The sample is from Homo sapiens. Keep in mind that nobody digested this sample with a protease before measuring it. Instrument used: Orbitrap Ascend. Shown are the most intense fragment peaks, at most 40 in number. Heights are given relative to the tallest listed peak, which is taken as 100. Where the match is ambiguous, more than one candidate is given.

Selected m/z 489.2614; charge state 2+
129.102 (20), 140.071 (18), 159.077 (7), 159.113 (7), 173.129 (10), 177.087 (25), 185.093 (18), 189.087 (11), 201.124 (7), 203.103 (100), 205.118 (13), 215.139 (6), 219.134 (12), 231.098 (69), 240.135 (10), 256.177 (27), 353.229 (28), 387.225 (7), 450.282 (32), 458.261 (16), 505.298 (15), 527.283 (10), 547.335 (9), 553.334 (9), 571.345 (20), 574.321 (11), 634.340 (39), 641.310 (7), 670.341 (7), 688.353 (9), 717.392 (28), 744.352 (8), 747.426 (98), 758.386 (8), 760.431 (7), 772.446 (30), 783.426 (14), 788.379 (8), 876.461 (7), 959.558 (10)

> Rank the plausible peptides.
TEIEKSISA
Reliability: secure, 99%

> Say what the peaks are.
177.087: y2 +SA, 505.298: y5 +KSI, 634.340: y6 +E, 747.426: y7 +I, 876.461: y8 +E, 231.098: b2 +TE, 688.353: b6, 159.077: y2-18, 670.341: b6-18, 783.426: b7-18, 203.103: a2, 173.129: internal-SI-28, 201.124: internal-SI, 458.261: internal-IEKS
Probable second peptide in the scan: RVPPPPQSV, 2+, precursor 488.78. Ions: 205.118: y2, 256.177: b2, 353.229: b3, 450.282: b4, 527.283: y5, 547.335: b5, 772.446: b7